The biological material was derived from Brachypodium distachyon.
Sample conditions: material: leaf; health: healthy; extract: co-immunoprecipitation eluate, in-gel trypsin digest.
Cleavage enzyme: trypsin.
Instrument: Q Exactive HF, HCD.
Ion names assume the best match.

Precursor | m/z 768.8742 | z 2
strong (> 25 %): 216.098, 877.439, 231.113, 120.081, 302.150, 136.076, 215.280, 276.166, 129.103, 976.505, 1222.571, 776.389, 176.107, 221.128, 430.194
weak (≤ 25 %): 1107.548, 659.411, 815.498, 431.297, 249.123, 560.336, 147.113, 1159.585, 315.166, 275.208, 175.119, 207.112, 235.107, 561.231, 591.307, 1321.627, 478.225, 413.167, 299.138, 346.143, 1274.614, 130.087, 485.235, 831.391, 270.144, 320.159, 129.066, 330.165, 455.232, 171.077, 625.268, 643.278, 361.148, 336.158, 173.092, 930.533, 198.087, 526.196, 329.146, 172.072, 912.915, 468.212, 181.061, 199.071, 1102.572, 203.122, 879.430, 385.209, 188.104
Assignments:
175.12 y1
276.17 y2
478.23 y4
591.31 y5
776.39 y7
877.44 y8
976.51 y9
1107.55 y10
1222.57 y11
216.10 b2
315.17 b3
430.19 b4
561.23 b5
198.09 b2-H2O
199.07 b2-NH3
413.17 b4-NH3
643.28 b6-NH3
188.10 a2
329.15 internal NVD
346.14 internal VDM
Best candidate: TNVDMVTGQLSDTR (secure)
Chemical formula: C61H105N19O25S | Share of listed intensity explained: 41% | Bonds covered: 10 of 13 | Protein match: DNA damage-binding protein 1 (LOC100843379, I1HX09) | Position in protein: 683-696 | Taxon: Brachypodium distachyon | Measured neutral mass: 1535.734 Da | Order not fixed by the main ion series: T1-N2, G8-Q9, S11-D12